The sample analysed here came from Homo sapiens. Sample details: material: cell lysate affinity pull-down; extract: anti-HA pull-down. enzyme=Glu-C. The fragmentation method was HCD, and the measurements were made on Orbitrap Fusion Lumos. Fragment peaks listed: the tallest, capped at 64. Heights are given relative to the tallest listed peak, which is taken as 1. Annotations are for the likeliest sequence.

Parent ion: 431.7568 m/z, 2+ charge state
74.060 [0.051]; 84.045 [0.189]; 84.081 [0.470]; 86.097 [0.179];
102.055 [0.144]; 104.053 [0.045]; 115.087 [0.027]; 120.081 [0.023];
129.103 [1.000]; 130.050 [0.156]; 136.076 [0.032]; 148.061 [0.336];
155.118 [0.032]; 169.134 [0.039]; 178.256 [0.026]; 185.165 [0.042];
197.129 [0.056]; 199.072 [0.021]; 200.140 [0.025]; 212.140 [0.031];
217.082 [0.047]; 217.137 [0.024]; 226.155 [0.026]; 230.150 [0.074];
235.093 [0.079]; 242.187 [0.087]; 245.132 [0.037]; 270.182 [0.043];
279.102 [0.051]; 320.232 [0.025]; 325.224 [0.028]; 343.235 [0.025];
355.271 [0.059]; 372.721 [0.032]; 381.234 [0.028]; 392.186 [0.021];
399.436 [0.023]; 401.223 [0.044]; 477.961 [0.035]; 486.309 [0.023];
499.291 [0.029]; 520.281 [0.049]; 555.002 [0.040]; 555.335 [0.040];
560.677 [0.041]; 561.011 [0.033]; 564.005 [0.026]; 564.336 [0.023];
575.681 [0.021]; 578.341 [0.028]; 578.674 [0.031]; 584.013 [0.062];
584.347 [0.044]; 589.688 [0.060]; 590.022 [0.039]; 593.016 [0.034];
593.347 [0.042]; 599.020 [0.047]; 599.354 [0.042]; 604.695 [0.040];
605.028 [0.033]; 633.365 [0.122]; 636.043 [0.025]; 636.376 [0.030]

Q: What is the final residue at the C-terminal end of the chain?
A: E = glutamate.

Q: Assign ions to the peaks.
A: 148.061 = y1, 279.102 = y2, 392.186 = y3, 520.281 = y4, 633.365 = y5, 381.234 = y6++, 230.150 = b2, 343.235 = b3, 130.050 = y1-H2O, 372.721 = y6-NH3++, 212.140 = b2-H2O, 325.224 = b3-H2O, 74.060 = a1, 355.271 = internal-IKI, 486.309 = internal-IKIM, 84.045 = immonium E-H2O, 84.081 = immonium K-NH3, 86.097 = immonium L/I, 102.055 = immonium E, 104.053 = immonium M

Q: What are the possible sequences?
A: TKIKIME (0.99)

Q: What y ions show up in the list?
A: y1, y2, y3, y4, y5 and y6.

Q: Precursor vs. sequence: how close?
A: m/z calculated: 431.7570. Resulting error: -0.4 ppm.

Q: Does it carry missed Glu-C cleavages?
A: Missed cleavages: none.

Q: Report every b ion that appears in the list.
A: b2 and b3.